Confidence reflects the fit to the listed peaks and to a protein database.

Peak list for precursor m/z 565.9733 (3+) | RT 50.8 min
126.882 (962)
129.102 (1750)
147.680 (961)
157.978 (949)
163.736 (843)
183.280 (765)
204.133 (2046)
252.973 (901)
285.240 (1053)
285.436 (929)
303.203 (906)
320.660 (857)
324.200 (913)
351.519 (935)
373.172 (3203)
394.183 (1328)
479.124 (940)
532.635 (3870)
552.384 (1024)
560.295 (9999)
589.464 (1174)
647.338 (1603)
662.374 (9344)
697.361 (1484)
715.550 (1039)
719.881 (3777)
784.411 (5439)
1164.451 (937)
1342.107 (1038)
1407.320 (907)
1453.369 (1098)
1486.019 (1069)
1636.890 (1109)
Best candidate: KEDPNRPK[Succinyl]NLTVGK
Assignment confidence: 0.90
Not ruled out: none
Modifications: succinylation on K8; Elemental formula: C72H122N22O25; Calculated monoisotopic mass: 1694.8951 Da; Error: +1.7 ppm; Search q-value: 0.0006; Source protein: Citrate/oxoglutarate carrier protein (YHM2, Q04013); Position in protein: 246-259; Order taken from the database: P4-T11, G13-K14
Annotation:
* 204.13 = y2
* 303.20 = y3
* 662.37 = y11^2
* 719.88 = y12^2
* 784.41 = y13^2
* 373.17 = b3
* 697.36 = b11^2
* 129.10 = y1-H2O
* 560.30 = precursor-NH3^3

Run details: This one is from Saccharomyces cerevisiae. Mitoplast proteins acetone-precipitated, reduced, alkylated, trypsin-digested, oxidised with H2O2, C18 SPE; 5% kept for protein background, 95% enriched with anti-succinyllysine antibody resin; LC-MS/MS on LTQ Orbitrap Elite. Recorded for this sample: material: mitochondria (mitoplasts); genotype: wild type; extract: anti-succinyllysine enrichment. Peptides were produced with trypsin as the protease. Acquired on LTQ Orbitrap Elite with HCD.